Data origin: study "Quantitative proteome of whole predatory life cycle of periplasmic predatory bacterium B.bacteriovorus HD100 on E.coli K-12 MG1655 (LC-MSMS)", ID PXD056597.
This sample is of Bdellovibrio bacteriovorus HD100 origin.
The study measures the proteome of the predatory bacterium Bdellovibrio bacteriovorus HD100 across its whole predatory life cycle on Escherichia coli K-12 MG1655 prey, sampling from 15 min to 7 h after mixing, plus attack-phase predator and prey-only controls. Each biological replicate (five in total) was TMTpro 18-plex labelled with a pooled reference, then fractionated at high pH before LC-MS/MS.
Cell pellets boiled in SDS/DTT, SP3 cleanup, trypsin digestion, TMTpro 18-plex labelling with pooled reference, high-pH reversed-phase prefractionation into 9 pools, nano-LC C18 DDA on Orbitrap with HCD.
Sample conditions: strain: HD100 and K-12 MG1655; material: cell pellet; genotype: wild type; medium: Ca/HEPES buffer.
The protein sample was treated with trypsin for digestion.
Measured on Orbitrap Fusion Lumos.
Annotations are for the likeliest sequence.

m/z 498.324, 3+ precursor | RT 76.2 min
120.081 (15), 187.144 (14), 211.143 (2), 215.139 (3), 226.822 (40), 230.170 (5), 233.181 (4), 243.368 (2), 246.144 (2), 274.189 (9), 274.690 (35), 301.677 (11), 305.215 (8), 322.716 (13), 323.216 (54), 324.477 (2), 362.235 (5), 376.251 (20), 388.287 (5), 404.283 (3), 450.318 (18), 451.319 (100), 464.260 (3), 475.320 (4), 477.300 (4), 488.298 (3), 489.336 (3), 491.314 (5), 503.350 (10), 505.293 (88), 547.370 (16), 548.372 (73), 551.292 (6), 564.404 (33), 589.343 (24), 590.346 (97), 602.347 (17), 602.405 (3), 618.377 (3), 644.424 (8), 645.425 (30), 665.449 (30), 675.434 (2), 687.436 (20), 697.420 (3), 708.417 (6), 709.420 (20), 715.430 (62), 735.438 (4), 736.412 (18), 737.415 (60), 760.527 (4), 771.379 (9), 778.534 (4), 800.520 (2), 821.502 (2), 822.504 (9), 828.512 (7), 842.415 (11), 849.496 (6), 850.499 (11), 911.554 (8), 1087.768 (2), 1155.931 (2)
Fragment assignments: 451.319 y1, 564.404 y2, 665.449 y3, 778.534 y4, 376.251 b1, 505.293 b2, 602.347 b3, 715.430 b4, 828.512 b5, 274.189 y2-NH3(2+), 760.527 y4-H2O, 697.420 b4-H2O, 911.554 b6-H2O, 477.300 a2, 687.436 a4, 800.520 a5, 305.215 intact tag
Matches:
- [+304.2071]-AEPLLTLK[+304.2071]	99%
Calculated mass: 1491.9522 Da; Explained intensity: 38%; Backbone bonds with an ion: 7 of 7; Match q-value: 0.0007; From protein: Deoxyribodipyrimidine photolyase-class I (phr, Q6ML17); Protein positions: 184-191; Protein's organism: Bdellovibrio bacteriovorus
Another precursor seems to contribute: [+304.2071]-GLDFIPPK[+304.2071] [z=3] - 475.320 b2, 548.372 y2, 590.346 b3, 645.425 y3, 737.415 b4, 850.499 b5